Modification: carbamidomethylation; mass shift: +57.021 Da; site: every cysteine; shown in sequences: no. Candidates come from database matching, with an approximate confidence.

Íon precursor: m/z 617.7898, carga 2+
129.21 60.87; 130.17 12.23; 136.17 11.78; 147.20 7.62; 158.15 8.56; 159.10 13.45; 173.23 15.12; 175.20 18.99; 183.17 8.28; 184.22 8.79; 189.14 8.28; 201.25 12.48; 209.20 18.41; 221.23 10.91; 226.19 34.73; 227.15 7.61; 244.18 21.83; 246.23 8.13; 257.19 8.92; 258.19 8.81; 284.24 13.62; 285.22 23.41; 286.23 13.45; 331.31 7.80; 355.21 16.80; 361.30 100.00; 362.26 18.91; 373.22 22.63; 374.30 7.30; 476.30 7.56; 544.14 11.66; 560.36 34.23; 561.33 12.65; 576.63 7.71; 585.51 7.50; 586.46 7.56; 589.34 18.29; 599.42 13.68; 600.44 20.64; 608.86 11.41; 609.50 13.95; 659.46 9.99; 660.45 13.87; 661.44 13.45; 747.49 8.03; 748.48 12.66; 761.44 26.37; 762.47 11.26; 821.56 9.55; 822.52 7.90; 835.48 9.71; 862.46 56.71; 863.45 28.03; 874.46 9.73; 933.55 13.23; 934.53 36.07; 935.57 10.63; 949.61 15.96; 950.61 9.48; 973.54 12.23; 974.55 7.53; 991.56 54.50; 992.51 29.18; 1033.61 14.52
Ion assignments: 175.20 is y1, 361.30 is y2, 476.30 is y3, 589.34 is y4, 761.44 is y6, 862.46 is y7, 991.56 is y8, 560.36 is y9++, 244.18 is b2, 373.22 is b3, 874.46 is b8, 158.15 is y1-NH3, 973.54 is y8-H2O, 226.19 is b2-H2O, 355.21 is b3-H2O, 608.86 is precursor-H2O++, 159.10 is immonium W, 362.26 is y2 M+1, 374.30 is b3 M+1, 762.47 is y6 M+1, 863.45 is y7 M+1, 992.51 is y8 M+1
Peptide matches:
1. DKETGDIDWR | 0.99
Molecular formula: C52H79N15O20
Theoretical neutral mass: 1233.5626 Da
Explained intensity: 50%
From protein: Trichohyalin (Tb07.13M20.220, Q57YC0)
Species: Trypanosoma brucei

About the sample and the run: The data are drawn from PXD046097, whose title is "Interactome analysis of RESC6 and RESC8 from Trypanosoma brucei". In terms of species, the sample is from Trypanosoma brucei. Protease used: trypsin. The instrument in this experiment was Orbitrap Fusion Lumos; ions were fragmented by HCD. Expect fragment mass errors of up to 0.5 m/z.